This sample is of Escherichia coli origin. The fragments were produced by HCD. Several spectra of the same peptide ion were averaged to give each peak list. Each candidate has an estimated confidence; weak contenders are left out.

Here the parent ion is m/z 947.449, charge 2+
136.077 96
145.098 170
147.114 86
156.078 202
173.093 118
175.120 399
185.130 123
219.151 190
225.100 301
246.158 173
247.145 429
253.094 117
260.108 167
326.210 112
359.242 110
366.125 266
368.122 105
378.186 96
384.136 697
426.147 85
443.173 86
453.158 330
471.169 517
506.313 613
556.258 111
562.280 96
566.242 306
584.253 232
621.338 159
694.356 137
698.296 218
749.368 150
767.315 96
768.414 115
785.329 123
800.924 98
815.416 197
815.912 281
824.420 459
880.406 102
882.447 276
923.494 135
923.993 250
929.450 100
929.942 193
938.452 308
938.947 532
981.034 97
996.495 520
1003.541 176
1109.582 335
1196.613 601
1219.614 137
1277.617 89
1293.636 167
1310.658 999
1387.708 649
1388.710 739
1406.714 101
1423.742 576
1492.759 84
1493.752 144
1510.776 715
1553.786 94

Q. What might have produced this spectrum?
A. MDHSLNSLNNFDFLAR [almost certain]

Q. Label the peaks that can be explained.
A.
1310.658	y11
1510.776	y13
384.136	b3
506.313	y4
1196.613	y10
1423.742	y12
938.947	precursor-NH3^2+
996.495	y8
471.169	b4
824.420	y14^2+
175.120	y1
1109.582	y9
453.158	b4-H2O
938.452	precursor-H2O^2+
566.242	b5-H2O
225.100	HS internal
815.912	y14-NH3^2+
882.447	y7
366.125	b3-H2O
584.253	b5
698.296	b6
815.416	y14-H2O^2+
246.158	y2
1293.636	y11-NH3
621.338	y5
1493.752	y13-NH3
785.329	b7
185.130	LA internal
253.094	DH internal
768.414	y6
556.258	a5
359.242	y3
880.406	b8-H2O
1406.714	y12-NH3
767.315	b7-H2O
443.173	a4
1492.759	y13-H2O

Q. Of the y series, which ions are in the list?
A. y1, y2, y3, y4, y5, y6, y7, y8, y9, y10, y11, y12, y13 and y14.